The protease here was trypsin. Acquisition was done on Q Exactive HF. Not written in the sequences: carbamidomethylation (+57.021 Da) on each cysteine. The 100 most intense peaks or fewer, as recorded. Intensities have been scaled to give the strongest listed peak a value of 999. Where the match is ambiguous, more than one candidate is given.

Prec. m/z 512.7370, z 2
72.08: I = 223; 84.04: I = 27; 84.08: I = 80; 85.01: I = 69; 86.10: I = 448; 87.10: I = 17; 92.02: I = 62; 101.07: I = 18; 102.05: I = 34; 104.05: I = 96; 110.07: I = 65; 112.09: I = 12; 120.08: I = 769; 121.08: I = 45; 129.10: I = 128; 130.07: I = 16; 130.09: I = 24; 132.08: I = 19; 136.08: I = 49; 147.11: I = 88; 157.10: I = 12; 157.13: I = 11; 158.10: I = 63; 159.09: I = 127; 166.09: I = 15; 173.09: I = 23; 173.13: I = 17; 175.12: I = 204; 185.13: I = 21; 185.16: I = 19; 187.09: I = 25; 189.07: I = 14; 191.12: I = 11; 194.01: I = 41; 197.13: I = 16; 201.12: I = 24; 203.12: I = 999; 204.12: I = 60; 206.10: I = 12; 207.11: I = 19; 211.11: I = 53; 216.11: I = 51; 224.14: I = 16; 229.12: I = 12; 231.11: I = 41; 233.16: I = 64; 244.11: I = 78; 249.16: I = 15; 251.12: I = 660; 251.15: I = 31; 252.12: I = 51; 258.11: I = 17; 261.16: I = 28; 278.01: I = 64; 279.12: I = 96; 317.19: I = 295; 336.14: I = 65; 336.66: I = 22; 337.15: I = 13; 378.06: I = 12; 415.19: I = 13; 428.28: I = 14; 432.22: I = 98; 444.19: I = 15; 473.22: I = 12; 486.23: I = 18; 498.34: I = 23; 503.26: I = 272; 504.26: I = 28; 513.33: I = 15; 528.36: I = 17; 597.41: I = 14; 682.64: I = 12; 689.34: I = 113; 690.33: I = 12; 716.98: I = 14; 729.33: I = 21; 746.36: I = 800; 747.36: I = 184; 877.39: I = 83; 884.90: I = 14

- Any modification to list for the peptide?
  None.

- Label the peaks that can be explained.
  * 175.12 = y1
* 317.19 = y3
* 432.22 = y4
* 503.26 = y5
* 689.34 = y6
* 746.36 = y7
* 877.39 = y8
* 279.12 = b2
* 336.14 = b3
* 415.19 = y4-NH3
* 486.23 = y5-NH3
* 336.66 = y6-NH3²⁺
* 729.33 = y7-NH3
* 251.12 = a2
* 189.07 = int(MG)
* 216.11 = int(GW-CO)
* 244.11 = int(GW)
* 258.11 = int(ADA)
* 104.05 = imm. M
* 112.09 = imm. R-NH3
* 120.08 = imm. F
* 159.09 = imm. W
* 121.08 = imm. F iso1
* 252.12 = a2 iso1
* 504.26 = y5 iso1
* 690.33 = y6 iso1
* 747.36 = y7 iso1

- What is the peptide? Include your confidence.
  - FMGWADAAR - very strong